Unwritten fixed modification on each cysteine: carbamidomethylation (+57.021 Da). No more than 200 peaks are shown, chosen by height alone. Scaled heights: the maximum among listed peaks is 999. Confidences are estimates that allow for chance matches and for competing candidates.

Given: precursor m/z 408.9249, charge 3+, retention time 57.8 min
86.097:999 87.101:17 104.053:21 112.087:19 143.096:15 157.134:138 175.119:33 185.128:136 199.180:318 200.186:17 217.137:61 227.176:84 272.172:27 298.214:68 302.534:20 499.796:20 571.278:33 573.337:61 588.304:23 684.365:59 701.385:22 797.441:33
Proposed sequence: LLALLICRPR - 99%
Chemical formula: C55H101N17O12S; Calculated mass: 1223.7536 Da; Mass error: -0.6 ppm; Matched intensity: 92%; Bonds covered: 6 of 9; Residues the ladder does not order: C7-R8
Labelled peaks: 86.097 immonium L/I, 87.101 immonium L/I+i, 112.087 immonium R-NH3, 157.134 internal-LA-CO, 175.119 y1, 185.128 internal-LA, 199.180 a2, 200.186 a2+i, 227.176 b2, 272.172 y2, 298.214 b3, 499.796 y8^2, 571.278 y4-NH3, 588.304 y4, 684.365 y5-NH3, 701.385 y5, 797.441 y6-NH3

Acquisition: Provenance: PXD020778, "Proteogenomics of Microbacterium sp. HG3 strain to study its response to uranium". The analysed material came from Microbacterium sp. The sample: strain: HG3. The peptides result from digestion with trypsin. The data come from Q Exactive HF.